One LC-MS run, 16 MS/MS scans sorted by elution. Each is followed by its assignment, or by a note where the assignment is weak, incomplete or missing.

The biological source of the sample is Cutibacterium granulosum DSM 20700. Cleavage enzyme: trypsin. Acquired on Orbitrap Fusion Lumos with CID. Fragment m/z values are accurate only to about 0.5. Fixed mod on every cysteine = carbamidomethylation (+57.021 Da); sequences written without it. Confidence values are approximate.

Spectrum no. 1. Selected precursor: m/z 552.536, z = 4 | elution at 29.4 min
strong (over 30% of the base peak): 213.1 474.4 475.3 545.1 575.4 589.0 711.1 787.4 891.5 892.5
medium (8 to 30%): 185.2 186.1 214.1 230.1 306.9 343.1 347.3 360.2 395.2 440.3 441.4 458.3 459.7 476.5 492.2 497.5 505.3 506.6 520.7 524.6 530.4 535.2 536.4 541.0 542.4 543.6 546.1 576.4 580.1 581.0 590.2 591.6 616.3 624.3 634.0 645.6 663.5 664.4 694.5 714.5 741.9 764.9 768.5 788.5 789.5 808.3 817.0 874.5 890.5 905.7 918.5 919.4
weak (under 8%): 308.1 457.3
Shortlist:
  RSMVTPDMIGHTIGVHDGRK: 99%
Calculated monoisotopic mass: 2206.1099 Da
Cleavages seen: 8 of 19
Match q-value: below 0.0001
Protein: Small ribosomal subunit protein uS19 (rpsS, U1GDL4)
Species: Cutibacterium granulosum
Fragment annotation: 347.3 (a3), 360.2 (y3), 441.4 (y8++), 458.3 (y4-NH3), 474.4 (b4 or y13+++), 475.3 (y4), 476.5 (y4 M+1), 545.1 (b10++ or y15+++), 575.4 (b5), 576.4 (b5 M+1), 589.0 (y11++), 645.6 (y12++), 711.1 (y13++), 768.5 (y7), 787.4 (b7), 788.5 (b7 M+1), 817.0 (y15++), 890.5 (a8), 918.5 (b8), 919.4 (b8 M+1)

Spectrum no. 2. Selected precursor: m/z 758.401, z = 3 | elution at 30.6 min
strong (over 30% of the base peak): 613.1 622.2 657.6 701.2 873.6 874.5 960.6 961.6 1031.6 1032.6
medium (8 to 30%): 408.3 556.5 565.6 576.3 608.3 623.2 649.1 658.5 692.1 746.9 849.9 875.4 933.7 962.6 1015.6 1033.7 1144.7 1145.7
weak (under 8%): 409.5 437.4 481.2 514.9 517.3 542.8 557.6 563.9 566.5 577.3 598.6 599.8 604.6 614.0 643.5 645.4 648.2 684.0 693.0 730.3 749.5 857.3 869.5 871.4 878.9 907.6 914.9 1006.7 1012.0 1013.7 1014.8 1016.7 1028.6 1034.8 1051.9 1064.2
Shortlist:
  GGHRPAPPSGNTLASPMQGTIVK: 99%
Calculated monoisotopic mass: 2272.1746 Da
Cleavages seen: 11 of 22
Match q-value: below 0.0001
Protein: biotin carboxylase (H641_06855, U1F989)
Species: Cutibacterium granulosum
Fragment annotation: 408.3 (b4), 409.5 (b4 M+1), 514.9 (b11++), 517.3 (y5), 556.5 (b12-H2O++), 565.6 (b12++), 576.3 (b6), 577.3 (b6 M+1), 613.1 (b13-H2O++), 622.2 (b13++), 657.6 (b14++), 692.1 (b15-H2O++), 701.2 (b15++), 749.5 (b16++), 849.9 (y17++), 873.6 (y8), 874.5 (y8 M+1), 907.6 (b19++), 933.7 (y19++), 960.6 (y9), 961.6 (y9 M+1), 1013.7 (y10-H2O), 1028.6 (b11), 1031.6 (y10), 1032.6 (y10 M+1), 1064.2 (b22++), 1144.7 (y11), 1145.7 (y11 M+1)

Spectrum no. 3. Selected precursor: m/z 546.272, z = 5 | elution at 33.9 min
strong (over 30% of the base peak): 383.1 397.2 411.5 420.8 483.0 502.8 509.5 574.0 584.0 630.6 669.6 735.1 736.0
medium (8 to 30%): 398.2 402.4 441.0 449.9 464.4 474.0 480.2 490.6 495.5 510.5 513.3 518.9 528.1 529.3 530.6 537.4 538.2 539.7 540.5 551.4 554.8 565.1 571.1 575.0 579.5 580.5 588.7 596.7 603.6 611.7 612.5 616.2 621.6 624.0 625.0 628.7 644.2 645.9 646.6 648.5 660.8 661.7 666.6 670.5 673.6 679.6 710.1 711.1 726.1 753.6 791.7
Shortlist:
  HGSDIDRVHEIMDEEGRHTPVVAK: 90%
Calculated monoisotopic mass: 2726.3195 Da
Cleavages seen: 8 of 23
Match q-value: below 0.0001
Fragment annotation: 397.2 (b4), 398.2 (b4 M+1), 483.0 (y9++), 502.8 (b13+++), 509.5 (b9++), 513.3 (y5), 574.0 (b10++), 630.6 (b11++), 669.6 (y12++), 735.1 (y13++), 753.6 (b13++), 791.7 (y14++)

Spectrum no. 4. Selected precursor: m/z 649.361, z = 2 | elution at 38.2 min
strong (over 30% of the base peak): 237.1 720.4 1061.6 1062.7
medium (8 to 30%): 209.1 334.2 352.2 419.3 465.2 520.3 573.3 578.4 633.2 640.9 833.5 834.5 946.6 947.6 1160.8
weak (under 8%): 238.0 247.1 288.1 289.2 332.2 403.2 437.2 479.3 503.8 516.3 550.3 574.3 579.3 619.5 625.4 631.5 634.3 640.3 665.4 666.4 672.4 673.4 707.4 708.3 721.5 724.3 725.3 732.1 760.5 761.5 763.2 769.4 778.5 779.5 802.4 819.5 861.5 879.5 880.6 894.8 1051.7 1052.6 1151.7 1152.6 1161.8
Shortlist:
  HVDLLSITSGQK: 99%
Calculated monoisotopic mass: 1296.7038 Da
Cleavages seen: 10 of 11
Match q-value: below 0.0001
Protein: Large ribosomal subunit protein bL25 (rplY, U1GE44)
Species: Cutibacterium granulosum
Fragment annotation: 209.1 (a2), 237.1 (b2), 332.2 (y3), 334.2 (b3-H2O), 352.2 (b3), 419.3 (y4), 465.2 (b4), 520.3 (y5), 550.3 (a5), 578.4 (b5), 579.3 (b5 M+1), 665.4 (b6), 666.4 (b6 M+1), 720.4 (y7), 721.5 (y7 M+1), 760.5 (b7-H2O), 778.5 (b7), 779.5 (b7 M+1), 833.5 (y8), 834.5 (y8 M+1), 861.5 (b8-H2O), 879.5 (b8), 946.6 (y9), 1061.6 (y10), 1062.7 (y10 M+1), 1151.7 (b11), 1160.8 (y11), 1161.8 (y11 M+1)

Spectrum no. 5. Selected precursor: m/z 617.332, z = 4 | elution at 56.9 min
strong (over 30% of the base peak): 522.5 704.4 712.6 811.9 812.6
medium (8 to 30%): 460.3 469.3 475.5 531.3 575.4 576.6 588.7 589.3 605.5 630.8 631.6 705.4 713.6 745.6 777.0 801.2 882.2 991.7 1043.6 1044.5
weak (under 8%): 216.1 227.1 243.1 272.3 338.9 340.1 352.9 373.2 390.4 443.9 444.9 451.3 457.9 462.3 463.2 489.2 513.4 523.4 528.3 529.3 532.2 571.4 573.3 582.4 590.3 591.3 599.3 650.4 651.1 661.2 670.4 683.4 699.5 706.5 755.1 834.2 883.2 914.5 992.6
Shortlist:
  SKFVIEPLEPGFGYTVGNSLRR: 90%
Calculated monoisotopic mass: 2465.3067 Da
Cleavages seen: 8 of 21
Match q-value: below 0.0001
Protein: DNA-directed RNA polymerase subunit alpha (rpoA, U1ETJ2)
Species: Cutibacterium granulosum
Fragment annotation: 216.1 (b2), 457.9 (b8++), 462.3 (b4), 475.5 (y13+++), 522.5 (b9++), 531.3 (y4), 575.4 (b5), 576.6 (b5 M+1), 588.7 (y16+++), 599.3 (b11++), 704.4 (b6), 705.4 (b6 M+1), 712.6 (y13++), 777.0 (y14++), 882.2 (y16++), 914.5 (b8), 1043.6 (b9), 1044.5 (b9 M+1)

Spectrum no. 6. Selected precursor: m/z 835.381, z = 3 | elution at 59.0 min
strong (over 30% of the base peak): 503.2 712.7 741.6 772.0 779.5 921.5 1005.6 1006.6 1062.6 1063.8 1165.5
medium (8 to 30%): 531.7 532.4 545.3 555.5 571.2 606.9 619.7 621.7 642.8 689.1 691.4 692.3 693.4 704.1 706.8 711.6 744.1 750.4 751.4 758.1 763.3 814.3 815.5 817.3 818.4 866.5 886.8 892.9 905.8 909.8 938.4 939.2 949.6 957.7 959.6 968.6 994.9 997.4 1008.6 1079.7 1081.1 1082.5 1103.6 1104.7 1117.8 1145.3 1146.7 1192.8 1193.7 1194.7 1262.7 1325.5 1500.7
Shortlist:
  KWQEYEQM[Oxidation]ATMGPESFAIDAR: 50%
  KWQEYEQMATM[Oxidation]GPESFAIDAR: 40%
Fragment annotation (first sequence): 503.2 (y9++), 531.7 (y10++), 545.3 (y5), 692.3 (y6), 741.6 (b12-H2O++), 750.4 (b12++), 779.5 (y7), 1005.6 (y9), 1006.6 (y9 M+1), 1062.6 (y10), 1063.8 (y10 M+1), 1165.5 (b20++)

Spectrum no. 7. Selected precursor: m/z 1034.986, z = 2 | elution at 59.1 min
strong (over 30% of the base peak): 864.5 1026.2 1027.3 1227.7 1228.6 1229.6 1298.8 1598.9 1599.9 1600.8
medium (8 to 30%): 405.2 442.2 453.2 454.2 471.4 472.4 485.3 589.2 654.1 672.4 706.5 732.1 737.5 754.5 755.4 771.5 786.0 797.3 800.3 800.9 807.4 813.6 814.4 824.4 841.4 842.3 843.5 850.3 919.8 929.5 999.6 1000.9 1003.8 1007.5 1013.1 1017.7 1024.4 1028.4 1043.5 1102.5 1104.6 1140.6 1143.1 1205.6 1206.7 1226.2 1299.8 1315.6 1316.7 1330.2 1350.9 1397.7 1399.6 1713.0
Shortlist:
  SVGQVPDASPSEAM[Oxidation]EFFVR: 60%
Fragment annotation: 453.2 (b5-H2O), 454.2 (b5-NH3), 471.4 (b5), 737.5 (b8-NH3), 754.5 (b8), 824.4 (b9-NH3), 841.4 (b9), 1007.5 (b11-H2O), 1026.2 (prec-H2O++), 1228.6 (y10), 1229.6 (y10 M+1), 1315.6 (y11), 1316.7 (y11 M+1), 1598.9 (y14)

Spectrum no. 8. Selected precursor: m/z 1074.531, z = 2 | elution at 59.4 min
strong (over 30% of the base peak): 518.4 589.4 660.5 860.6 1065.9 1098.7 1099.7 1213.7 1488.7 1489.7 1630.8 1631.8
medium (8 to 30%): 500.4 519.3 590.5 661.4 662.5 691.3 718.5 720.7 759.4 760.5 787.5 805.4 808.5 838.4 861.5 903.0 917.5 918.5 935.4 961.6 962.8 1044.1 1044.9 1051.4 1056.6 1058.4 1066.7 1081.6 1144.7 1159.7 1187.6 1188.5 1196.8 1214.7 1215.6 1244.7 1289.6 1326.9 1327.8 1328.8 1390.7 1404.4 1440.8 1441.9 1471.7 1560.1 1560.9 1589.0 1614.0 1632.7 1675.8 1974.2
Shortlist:
  MNVESFNLDHTTVAAPFVR: 99%
Calculated monoisotopic mass: 2147.0470 Da
Cleavages seen: 10 of 18
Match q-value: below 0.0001
Protein: S-ribosylhomocysteine lyase (luxS, A0A9X5LUC6)
Species: Cutibacterium granulosum
Fragment annotation: 500.4 (y4-H2O), 518.4 (y4), 519.3 (y4 M+1), 589.4 (y5), 590.5 (y5 M+1), 660.5 (y6), 661.4 (y6 M+1), 691.3 (b6-NH3), 759.4 (y7), 805.4 (b7-NH3), 860.6 (y8), 861.5 (y8 M+1), 917.5 (b8-H2O), 918.5 (b8-NH3), 935.4 (b8), 961.6 (y9), 1065.9 (prec-H2O++), 1081.6 (y10-NH3), 1098.7 (y10), 1099.7 (y10 M+1), 1187.6 (b10), 1188.5 (b10 M+1), 1213.7 (y11), 1214.7 (y11 M+1), 1326.9 (y12), 1327.8 (y12 M+1), 1440.8 (y13), 1441.9 (y13 M+1), 1471.7 (b13-NH3), 1488.7 (b13), 1489.7 (b13 M+1), 1630.8 (b15), 1631.8 (b15 M+1)

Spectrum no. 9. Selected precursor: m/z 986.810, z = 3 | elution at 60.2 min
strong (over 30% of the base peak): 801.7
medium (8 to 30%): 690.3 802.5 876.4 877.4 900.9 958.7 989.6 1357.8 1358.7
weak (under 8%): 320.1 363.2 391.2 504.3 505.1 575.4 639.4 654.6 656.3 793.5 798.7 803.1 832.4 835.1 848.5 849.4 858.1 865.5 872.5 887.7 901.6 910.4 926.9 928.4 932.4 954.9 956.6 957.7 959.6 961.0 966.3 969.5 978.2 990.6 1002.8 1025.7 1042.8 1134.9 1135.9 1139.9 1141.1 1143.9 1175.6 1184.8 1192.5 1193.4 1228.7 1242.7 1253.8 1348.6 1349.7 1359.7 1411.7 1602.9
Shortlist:
  [Gln->pyro-Glu]-QAHALADWIPGVDPRPTHIYCSPMSR: 90%
Calculated monoisotopic mass: 2957.4065 Da
Cleavages seen: 10 of 25
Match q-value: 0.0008
Fragment annotation: 320.1 (b3), 391.2 (b4), 504.3 (b5), 575.4 (b6), 690.3 (b7), 801.7 (y13++), 848.5 (a8), 876.4 (b8), 877.4 (b8 M+1), 989.6 (b9), 990.6 (b9 M+1), 1192.5 (y20++), 1242.7 (b12), 1348.6 (y11), 1349.7 (y11 M+1), 1357.8 (b13), 1358.7 (b13 M+1)

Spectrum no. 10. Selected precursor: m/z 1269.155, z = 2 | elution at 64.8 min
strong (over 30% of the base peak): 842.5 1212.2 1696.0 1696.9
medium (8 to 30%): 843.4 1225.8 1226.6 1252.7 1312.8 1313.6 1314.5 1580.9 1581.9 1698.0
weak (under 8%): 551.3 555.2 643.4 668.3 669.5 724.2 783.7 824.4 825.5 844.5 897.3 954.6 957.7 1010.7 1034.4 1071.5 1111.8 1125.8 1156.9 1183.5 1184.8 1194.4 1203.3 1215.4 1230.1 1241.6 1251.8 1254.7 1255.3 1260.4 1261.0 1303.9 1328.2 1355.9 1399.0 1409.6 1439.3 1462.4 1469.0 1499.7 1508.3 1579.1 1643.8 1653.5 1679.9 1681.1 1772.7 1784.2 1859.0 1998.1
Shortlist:
  DASGLAQVVIRDEILDSSGAHDLR: 90%
Calculated monoisotopic mass: 2536.2881 Da
Cleavages seen: 8 of 23
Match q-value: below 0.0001
Protein: Aspartate--tRNA(Asp/Asn) ligase (aspS, U1FEL5)
Species: Cutibacterium granulosum
Fragment annotation: 643.4 (b7), 825.5 (y8-NH3), 842.5 (y8), 843.4 (y8 M+1), 954.6 (b10), 1183.5 (y11), 1225.8 (b12), 1226.6 (b12 M+1), 1260.4 (prec-H2O++), 1312.8 (y12), 1313.6 (y12 M+1), 1580.9 (b15), 1679.9 (y15-NH3), 1696.0 (b16), 1696.9 (y15), 1698.0 (y15 M+1), 1998.1 (b20)

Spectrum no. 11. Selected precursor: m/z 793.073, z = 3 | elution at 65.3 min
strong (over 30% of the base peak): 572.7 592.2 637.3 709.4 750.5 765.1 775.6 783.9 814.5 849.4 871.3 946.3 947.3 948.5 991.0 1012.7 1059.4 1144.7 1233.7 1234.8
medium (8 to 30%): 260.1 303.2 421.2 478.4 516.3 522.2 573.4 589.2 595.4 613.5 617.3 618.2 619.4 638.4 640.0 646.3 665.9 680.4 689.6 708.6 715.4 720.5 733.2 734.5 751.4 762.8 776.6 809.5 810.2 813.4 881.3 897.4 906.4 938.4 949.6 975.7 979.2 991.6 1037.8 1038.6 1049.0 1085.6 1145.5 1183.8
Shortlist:
  IAESLAEHAPDVPVVVLDTMDR: 90%
Calculated monoisotopic mass: 2376.1995 Da
Cleavages seen: 8 of 21
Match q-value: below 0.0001
Protein: UDP-N-acetylmuramoylalanine--D-glutamate ligase (murD, A0A9X5LUX9)
Species: Cutibacterium granulosum
Fragment annotation: 421.2 (y3), 522.2 (y4), 617.3 (b12++), 619.4 (y5-H2O), 637.3 (y5), 638.4 (y5 M+1), 665.9 (b13++), 715.4 (b14++), 750.5 (y6), 751.4 (y6 M+1), 765.1 (b15++), 814.5 (b16++), 849.4 (y7), 871.3 (b17++), 948.5 (y8), 949.6 (y8 M+1), 979.2 (b19++), 1144.7 (y10), 1145.5 (y10 M+1), 1233.7 (b12), 1234.8 (b12 M+1)

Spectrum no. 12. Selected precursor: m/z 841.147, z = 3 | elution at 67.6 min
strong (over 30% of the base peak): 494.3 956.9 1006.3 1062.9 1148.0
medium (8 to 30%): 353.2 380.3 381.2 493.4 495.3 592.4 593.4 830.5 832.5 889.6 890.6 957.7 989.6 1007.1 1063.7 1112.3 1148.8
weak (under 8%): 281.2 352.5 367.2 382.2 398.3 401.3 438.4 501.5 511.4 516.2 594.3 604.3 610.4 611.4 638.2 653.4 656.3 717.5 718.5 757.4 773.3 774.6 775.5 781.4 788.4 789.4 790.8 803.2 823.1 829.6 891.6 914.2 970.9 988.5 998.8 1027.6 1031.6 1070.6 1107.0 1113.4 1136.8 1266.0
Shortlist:
  QVAVLVPTTLLVQQHLQTFTER: 90%
Calculated monoisotopic mass: 2520.4064 Da
Cleavages seen: 8 of 21
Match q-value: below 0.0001
Fragment annotation: 281.2 (b3-H2O), 380.3 (b4-H2O), 381.2 (b4-NH3), 382.2 (b4-NH3 M+1), 398.3 (b4), 493.4 (b5-H2O), 494.3 (b5-NH3), 495.3 (b5-NH3 M+1), 511.4 (b5), 592.4 (b6-H2O), 593.4 (b6-NH3), 594.3 (b6-NH3 M+1), 610.4 (b6), 653.4 (y5), 781.4 (y6), 956.9 (y16++), 1006.3 (y17++), 1031.6 (y8), 1062.9 (y18++), 1112.3 (y19++), 1148.0 (y20++)

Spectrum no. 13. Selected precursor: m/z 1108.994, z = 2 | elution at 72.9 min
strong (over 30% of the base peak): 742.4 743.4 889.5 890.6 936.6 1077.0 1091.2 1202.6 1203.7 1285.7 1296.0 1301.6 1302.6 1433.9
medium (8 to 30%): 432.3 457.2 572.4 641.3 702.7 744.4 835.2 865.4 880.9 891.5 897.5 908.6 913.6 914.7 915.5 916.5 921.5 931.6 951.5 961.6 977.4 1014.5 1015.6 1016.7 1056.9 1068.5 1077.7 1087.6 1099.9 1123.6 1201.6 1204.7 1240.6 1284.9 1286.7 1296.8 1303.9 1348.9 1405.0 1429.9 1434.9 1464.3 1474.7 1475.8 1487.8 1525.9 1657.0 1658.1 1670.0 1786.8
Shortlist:
  HGTFFQM[Oxidation]LGNFSFDDYFK: 90%
Calculated monoisotopic mass: 2215.9673 Da
Cleavages seen: 5 of 17
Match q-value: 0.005
Protein: Alanine--tRNA ligase (alaS, U1F2J0)
Species: Cutibacterium granulosum
Fragment annotation: 457.2 (y3), 572.4 (y4), 865.4 (b7), 880.9 (b15++), 921.5 (y7), 961.6 (y15++ or b8-NH3), 1068.5 (y8), 1099.9 (prec-H2O++)

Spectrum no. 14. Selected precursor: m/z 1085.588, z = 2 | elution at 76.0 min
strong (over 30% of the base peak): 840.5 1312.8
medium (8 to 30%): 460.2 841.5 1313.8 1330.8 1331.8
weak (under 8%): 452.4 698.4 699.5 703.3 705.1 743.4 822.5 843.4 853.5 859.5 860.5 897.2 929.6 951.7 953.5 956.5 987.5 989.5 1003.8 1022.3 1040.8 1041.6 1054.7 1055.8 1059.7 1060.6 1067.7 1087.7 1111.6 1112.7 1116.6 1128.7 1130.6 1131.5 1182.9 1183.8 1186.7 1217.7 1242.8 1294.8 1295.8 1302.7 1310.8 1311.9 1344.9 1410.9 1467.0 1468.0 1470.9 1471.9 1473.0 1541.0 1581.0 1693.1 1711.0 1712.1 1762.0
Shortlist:
  AILGTDVFEIASLPPSVPGMR: 90%
Calculated monoisotopic mass: 2169.1504 Da
Cleavages seen: 6 of 20
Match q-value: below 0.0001
Fragment annotation: 460.2 (y4), 743.4 (y7), 840.5 (y8), 841.5 (y8 M+1), 953.5 (y9), 1059.7 (b10), 1060.6 (b10 M+1), 1111.6 (y11), 1112.7 (b11-H2O), 1130.6 (b11), 1131.5 (b11 M+1), 1217.7 (b12), 1302.7 (a13), 1312.8 (b13-H2O), 1313.8 (b13-H2O M+1), 1330.8 (b13), 1331.8 (b13 M+1), 1711.0 (b17), 1712.1 (b17 M+1)

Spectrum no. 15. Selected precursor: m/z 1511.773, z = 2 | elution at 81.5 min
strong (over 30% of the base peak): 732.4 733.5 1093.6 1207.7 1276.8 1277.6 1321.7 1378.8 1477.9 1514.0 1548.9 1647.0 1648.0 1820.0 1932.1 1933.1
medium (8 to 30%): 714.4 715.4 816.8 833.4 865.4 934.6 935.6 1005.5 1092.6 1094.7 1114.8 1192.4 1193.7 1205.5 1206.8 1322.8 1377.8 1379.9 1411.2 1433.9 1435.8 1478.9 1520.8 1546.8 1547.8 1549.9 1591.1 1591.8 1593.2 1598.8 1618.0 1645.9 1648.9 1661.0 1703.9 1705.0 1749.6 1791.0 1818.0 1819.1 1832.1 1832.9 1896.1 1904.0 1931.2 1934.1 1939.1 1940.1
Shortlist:
  GFGPDEFDRVAELIVTALSATTPATTASGK: 90%
Calculated monoisotopic mass: 3021.5295 Da
Cleavages seen: 12 of 29
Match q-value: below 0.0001
Protein: Serine hydroxymethyltransferase (glyA, U1FBK2)
Species: Cutibacterium granulosum
Fragment annotation: 714.4 (y8-H2O), 732.4 (y8), 833.4 (y9), 865.4 (b8), 934.6 (y10), 1005.5 (y11), 1092.6 (y12), 1205.5 (y13), 1276.8 (y14), 1377.8 (y15), 1433.9 (b13), 1546.8 (b14), 1645.9 (b15), 1818.0 (b17), 1819.1 (b17 M+1), 1832.1 (y19), 1832.9 (y19 M+1), 1931.2 (b18)

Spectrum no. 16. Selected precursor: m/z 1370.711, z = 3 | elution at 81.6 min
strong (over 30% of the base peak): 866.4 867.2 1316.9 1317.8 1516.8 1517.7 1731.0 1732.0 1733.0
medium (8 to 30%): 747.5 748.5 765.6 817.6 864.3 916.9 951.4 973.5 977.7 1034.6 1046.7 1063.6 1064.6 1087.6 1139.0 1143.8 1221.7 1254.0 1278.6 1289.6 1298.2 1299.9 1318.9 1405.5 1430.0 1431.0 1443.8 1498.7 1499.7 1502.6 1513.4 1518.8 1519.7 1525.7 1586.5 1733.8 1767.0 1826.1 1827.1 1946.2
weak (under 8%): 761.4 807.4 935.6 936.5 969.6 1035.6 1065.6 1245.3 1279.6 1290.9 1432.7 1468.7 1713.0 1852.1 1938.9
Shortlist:
  AAEFITFCDSFNIPLVQLVDVPGFLPGVQQEYGGIIR: 90%
Calculated monoisotopic mass: 4109.0972 Da
Cleavages seen: 10 of 36
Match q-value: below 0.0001
Protein: Methylmalonyl-CoA carboxyltransferase (H641_04588, U1EZ43)
Species: Cutibacterium granulosum
Fragment annotation: 817.6 (y15++), 866.4 (y16++), 935.6 (y8), 973.5 (y18++), 977.7 (b17++), 1046.7 (y9-NH3), 1063.6 (y9), 1298.2 (y24++), 1316.9 (y12), 1430.0 (y13), 1431.0 (y13 M+1), 1498.7 (b13-H2O), 1499.7 (b13-NH3), 1516.8 (b13), 1517.7 (b13 M+1), 1713.0 (y16-H2O), 1731.0 (y16), 1732.0 (y16 M+1), 1826.1 (b16)